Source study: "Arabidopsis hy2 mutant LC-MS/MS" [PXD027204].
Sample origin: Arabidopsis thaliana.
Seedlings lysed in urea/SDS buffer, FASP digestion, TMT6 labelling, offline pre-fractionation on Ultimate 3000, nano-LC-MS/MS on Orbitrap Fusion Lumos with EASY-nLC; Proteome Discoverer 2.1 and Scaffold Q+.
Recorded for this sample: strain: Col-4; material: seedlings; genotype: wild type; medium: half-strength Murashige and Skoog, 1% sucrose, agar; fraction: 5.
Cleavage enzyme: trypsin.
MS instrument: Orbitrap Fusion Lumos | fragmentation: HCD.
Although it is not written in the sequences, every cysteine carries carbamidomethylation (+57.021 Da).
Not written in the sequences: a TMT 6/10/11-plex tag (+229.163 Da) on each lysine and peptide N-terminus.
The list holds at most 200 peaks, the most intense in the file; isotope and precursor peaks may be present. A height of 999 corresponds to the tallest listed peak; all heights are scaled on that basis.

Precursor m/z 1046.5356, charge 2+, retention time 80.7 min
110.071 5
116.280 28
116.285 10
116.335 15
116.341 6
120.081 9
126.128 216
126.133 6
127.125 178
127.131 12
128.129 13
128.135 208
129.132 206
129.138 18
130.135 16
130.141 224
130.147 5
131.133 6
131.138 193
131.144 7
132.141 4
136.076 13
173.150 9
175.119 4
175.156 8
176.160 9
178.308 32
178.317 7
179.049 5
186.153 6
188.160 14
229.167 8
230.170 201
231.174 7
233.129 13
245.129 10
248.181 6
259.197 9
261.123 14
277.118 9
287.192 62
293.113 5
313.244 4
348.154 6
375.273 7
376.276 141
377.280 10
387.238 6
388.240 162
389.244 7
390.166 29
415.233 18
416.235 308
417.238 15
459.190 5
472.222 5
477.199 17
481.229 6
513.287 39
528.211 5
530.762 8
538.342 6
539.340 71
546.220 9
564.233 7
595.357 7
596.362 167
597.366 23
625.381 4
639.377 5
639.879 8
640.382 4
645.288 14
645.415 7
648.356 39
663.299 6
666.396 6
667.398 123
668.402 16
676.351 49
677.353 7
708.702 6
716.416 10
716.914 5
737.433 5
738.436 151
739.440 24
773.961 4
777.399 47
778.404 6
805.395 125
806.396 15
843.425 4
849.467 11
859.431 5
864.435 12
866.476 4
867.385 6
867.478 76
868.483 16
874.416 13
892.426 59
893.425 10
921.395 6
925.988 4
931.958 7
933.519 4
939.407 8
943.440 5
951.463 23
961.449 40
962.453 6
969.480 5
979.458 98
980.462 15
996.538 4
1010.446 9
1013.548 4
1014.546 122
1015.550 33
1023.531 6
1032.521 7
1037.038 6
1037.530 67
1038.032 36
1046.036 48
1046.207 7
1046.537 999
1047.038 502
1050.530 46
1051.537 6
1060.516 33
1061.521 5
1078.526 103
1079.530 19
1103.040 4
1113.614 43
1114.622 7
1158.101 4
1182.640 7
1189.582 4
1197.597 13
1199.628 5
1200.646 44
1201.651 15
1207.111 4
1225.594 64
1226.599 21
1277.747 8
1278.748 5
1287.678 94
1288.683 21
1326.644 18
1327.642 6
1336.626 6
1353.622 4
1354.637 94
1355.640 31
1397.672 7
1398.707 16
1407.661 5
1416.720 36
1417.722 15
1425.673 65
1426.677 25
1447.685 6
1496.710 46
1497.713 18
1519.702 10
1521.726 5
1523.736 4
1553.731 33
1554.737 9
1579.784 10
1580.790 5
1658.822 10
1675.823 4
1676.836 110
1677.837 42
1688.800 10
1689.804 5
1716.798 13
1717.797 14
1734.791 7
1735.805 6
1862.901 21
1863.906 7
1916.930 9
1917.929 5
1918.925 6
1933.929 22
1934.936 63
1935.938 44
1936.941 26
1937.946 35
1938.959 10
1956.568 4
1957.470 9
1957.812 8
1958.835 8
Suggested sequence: GEPYESSVFEAAGYK [very strong]
Elemental formula: C90[13C]8H144N18[15N]2O30
Explained intensity: 89%
Measured neutral mass: 2091.057 Da
Order not fixed by the main ion series: none
Interpreted peaks: 376.276 is y1 | 539.340 is y2 | 596.362 is y3 | 667.398 is y4 | 738.436 is y5 | 867.478 is y6 | 1014.546 is y7 | 1113.614 is y8 | 1200.646 is y9 | 1287.678 is y10 | 1416.720 is y11 | 1579.784 is y12 | 1676.836 is y13 | 287.192 is b1 | 416.235 is b2 | 513.287 is b3 | 676.351 is b4 | 805.395 is b5 | 892.426 is b6 | 979.458 is b7 | 1078.526 is b8 | 1225.594 is b9 | 1354.637 is b10 | 1425.673 is b11 | 1496.710 is b12 | 1553.731 is b13 | 1716.798 is b14 | 849.467 is y6-H2O | 996.538 is y7-H2O | 1182.640 is y9-H2O | 1398.707 is y11-H2O | 1658.822 is y13-H2O | 874.416 is b6-H2O | 961.449 is b7-H2O | 1060.516 is b8-H2O | 1336.626 is b10-H2O | 1407.661 is b11-H2O | 259.197 is a1 | 388.240 is a2 | 648.356 is a4 | 777.399 is a5 | 864.435 is a6 | 951.463 is a7 | 1050.530 is a8 | 1197.597 is a9 | 1326.644 is a10 | 1397.672 is a11 | 1688.800 is a14 | 1037.530 is precursor-H2O^2 | 1046.537 is precursor^2 | 233.129 is int(PY-CO) | 261.123 is int(PY) | 277.118 is int(FE) | 293.113 is int(YE) | 348.154 is int(FEA) | 390.166 is int(EPY) | 477.199 is int(PYES) | 564.233 is int(PYESS) | 663.299 is int(PYESSV) | 120.081 is imm. F | 136.076 is imm. Y | 230.170 is intact tag | 126.128 is reporter | 126.133 is reporter | 127.125 is reporter | 127.131 is reporter | 128.129 is reporter | 128.135 is reporter | 129.132 is reporter | 129.138 is reporter | 130.135 is reporter | 130.141 is reporter | 130.147 is reporter | 131.133 is reporter | 131.138 is reporter | 131.144 is reporter | 132.141 is reporter 13C | 231.174 is intact tag 13C | 377.280 is y1 13C | 389.244 is a2 13C | 417.238 is b2 13C | 597.366 is y3 13C | 668.402 is y4 13C | 677.353 is b4 13C | 739.440 is y5 13C | 778.404 is a5 13C | 806.396 is b5 13C | 868.483 is y6 13C | 893.425 is b6 13C | 962.453 is b7-H2O 13C | 980.462 is b7 13C | 1015.550 is y7 13C | 1038.032 is precursor-H2O^2 13C | 1047.038 is precursor^2 13C | 1051.537 is a8 13C | 1061.521 is b8-H2O 13C | 1079.530 is b8 13C | 1114.622 is y8 13C | 1201.651 is y9 13C | 1226.599 is b9 13C | 1288.683 is y10 13C | 1327.642 is a10 13C | 1355.640 is b10 13C | 1417.722 is y11 13C | 1426.677 is b11 13C | 1497.713 is b12 13C | 1554.737 is b13 13C | 1580.790 is y12 13C | 1677.837 is y13 13C | 1689.804 is a14 13C | 1717.797 is b14 13C